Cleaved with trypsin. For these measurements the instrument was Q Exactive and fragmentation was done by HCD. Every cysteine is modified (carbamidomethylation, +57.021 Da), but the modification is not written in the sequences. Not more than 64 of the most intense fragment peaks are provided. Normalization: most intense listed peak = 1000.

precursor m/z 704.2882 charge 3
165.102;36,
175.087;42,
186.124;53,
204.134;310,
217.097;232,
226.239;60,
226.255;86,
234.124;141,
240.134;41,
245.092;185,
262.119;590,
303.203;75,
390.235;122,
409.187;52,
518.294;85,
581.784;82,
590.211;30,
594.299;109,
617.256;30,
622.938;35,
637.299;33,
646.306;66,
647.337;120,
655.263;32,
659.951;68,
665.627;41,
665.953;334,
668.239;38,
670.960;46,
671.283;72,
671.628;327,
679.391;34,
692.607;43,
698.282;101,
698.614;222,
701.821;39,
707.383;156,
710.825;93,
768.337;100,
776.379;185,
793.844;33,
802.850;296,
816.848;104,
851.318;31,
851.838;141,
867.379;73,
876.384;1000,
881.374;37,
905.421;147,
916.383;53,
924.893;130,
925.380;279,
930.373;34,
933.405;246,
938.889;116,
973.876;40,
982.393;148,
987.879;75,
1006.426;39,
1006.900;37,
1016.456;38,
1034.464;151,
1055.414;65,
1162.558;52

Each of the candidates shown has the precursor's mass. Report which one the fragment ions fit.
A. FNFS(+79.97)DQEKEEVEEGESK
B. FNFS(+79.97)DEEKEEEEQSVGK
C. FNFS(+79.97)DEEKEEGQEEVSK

Answer: B

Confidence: confident, 99%
Assignments: 876.384 -> y(15)-H3PO4^2+, 262.119 -> b(2), 671.628 -> precursor-H3PO4^3+, 204.134 -> y(2), 802.850 -> y(14)-H3PO4^2+, 925.380 -> y(15)^2+, 933.405 -> y(16)-H3PO4^2+, 698.614 -> precursor-NH3^3+, 776.379 -> y(7), 245.092 -> b(2)-NH3, 1034.464 -> y(9), 982.393 -> y(16)^2+, 905.421 -> y(8), 234.124 -> a(2), 851.838 -> y(14)^2+, 390.235 -> y(4), 647.337 -> y(6), 698.282 -> precursor-H2O^3+, 768.337 -> y(13)^2+, 710.825 -> y(12)^2+, 518.294 -> y(5), 581.784 -> y(10)^2+, 303.203 -> y(3), 646.306 -> y(11)^2+, 186.124 -> y(2)-H2O, 409.187 -> b(3), 1162.558 -> y(10), 973.876 -> b(16)-H2O^2+, 701.821 -> y(12)-H2O^2+, 668.239 -> b(10)^2+, 1016.456 -> y(9)-H2O, 637.299 -> y(11)-H2O^2+, 655.263 -> y(16)^3+, 851.318 -> b(7)-H3PO4